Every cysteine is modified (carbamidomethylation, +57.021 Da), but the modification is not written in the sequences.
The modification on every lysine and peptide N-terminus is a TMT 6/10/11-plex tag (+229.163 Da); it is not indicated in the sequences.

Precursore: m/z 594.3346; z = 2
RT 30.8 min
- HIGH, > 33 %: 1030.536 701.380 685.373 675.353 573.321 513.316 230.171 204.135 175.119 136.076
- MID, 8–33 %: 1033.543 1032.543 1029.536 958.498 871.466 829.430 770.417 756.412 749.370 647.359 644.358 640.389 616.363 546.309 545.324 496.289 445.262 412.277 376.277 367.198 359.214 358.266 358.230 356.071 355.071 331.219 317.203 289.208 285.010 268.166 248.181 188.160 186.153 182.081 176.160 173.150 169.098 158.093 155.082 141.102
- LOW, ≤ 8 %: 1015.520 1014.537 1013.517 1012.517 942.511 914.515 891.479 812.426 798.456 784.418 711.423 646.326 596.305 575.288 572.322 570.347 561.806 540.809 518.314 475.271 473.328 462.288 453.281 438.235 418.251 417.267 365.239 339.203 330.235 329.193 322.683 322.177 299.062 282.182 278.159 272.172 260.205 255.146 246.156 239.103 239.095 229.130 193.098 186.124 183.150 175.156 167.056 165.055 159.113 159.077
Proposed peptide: STGAEPGLAR (confidence 99%)
PTMs: only the fixed ones | Monoisotopic mass: 1186.6509 Da | Precursor error: +3.2 ppm | Observed mass: 1186.655 Da | Stretches of unproven order: P6-G7
Ion assignments: {"175.119": "y1", "246.156": "y2", "513.316": "y5", "770.417": "y8", "871.466": "y9", "317.203": "b1", "418.251": "b2", "475.271": "b3", "546.309": "b4", "675.353": "b5", "829.430": "b7", "942.511": "b8", "158.093": "y1-NH3", "229.130": "y2-NH3", "496.289": "y5-NH3", "289.208": "a1", "518.314": "a4", "647.359": "a5", "914.515": "a8", "268.166": "PGL internal", "339.203": "PGLA internal", "230.171": "cleaved tag"}

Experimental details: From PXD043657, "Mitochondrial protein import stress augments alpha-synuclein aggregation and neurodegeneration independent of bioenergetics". This sample is of Mus musculus origin. Recorded for this sample: material: spinal cord, Triton X-100 insoluble fraction; extract: 0.5% Triton X-100 insoluble fraction. Cleavage enzyme: trypsin. The mass spectrometer used for acquisition was Orbitrap Fusion Lumos.